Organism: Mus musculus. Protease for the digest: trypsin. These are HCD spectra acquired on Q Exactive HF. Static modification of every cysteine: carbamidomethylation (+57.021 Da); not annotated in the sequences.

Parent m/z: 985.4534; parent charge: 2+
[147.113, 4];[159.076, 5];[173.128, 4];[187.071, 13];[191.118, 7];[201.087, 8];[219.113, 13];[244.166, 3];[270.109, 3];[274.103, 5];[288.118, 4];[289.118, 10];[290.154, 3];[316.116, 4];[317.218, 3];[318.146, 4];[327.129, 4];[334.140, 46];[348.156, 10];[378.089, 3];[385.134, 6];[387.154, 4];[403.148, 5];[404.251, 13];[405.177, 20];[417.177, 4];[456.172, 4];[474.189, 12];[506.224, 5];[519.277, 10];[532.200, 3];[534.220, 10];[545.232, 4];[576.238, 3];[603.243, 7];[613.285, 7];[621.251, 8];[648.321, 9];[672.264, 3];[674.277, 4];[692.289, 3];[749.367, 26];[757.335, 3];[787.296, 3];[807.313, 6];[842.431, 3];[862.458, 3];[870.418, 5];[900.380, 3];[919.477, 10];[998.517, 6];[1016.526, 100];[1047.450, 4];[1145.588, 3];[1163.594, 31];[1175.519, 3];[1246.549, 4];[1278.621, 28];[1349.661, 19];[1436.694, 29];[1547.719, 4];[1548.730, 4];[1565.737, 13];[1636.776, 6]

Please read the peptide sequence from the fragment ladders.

The precursor has m/z 985.4534 and charge 2+, which gives a neutral mass of 1968.892 Da.

y-ion ladder, read starting at the C-terminus, from H2O plus a proton (19.018):
y1 147.113: +128.095 = K
y3 317.218: +170.105 = possibly A + V, or G + L/I (order not shown)
y4 404.251: +87.033 = S
y5 519.277: +115.026 = D
y6 648.321: +129.044 = E
y7 749.367: +101.046 = T
y8 862.458: +113.091 = L/I
y9 919.477: +57.019 = G
y10 1016.526: +97.049 = P
y11 1163.594: +147.068 = F
y12 1278.621: +115.027 = D
y13 1349.661: +71.040 = A
y14 1436.694: +87.033 = S
y15 1565.737: +129.043 = E
y16 1636.776: +71.039 = A
MH+ exceeds the last y ion by 333.12, corresponding to possibly M(+15.99) + W (order not shown)

Start at 1.007 (a proton) and follow the b series from the N-terminus:
b? 187.071: +186.064 = possibly W, or A + D, or E + G (order not shown)
b? 334.140: +147.069 = F
b? 405.177: +71.037 = A
b? 534.220: +129.043 = E
b? 621.251: +87.031 = S
b? 692.289: +71.038 = A
b? 807.313: +115.024 = D

So far the sequence reads <gap 186.064>FAESADFPGLTEDS<gap 170.105>K, with masses in place of the unread parts. L = Leu or Ile.

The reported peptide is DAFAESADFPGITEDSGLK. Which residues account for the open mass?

186.064 Da is DA, whose residues add up to 186.064.
170.105 Da is GL, whose residues add up to 170.106.
The whole peptide comes to 1968.895 Da, against 1968.892 measured.

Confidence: 0.99
Peak labels: 1016.526 (y10), 334.140 (b3), 1163.594 (y11), 1436.694 (y14), 1278.621 (y12), 749.367 (y7), 405.177 (b4), 1349.661 (y13), 404.251 (y4), 187.071 (b2), 219.113 (int. AF), 1565.737 (y15), 519.277 (y5), 348.156 (int. FAE), 534.220 (b5), 919.477 (y9), 648.321 (y6), 201.087 (int. AE), 621.251 (b6), 191.118 (int. AF-CO), 603.243 (b6-H2O), 613.285 (int. PGITED), 807.313 (b8), 1636.776 (y16), 998.517 (y10-H2O), 506.224 (a5), 159.076 (a2), 403.148 (int. ESAD), 274.103 (int. SAD), 288.118 (int. AES), 147.113 (y1), 1548.730 (y15-H2O M+1), 1547.719 (y15-H2O), 674.277 (b7-H2O), 417.177 (int. DFPG), 862.458 (y8), 317.218 (y3), 1145.588 (y11-H2O), 270.109 (int. AES-H2O), 692.289 (b7)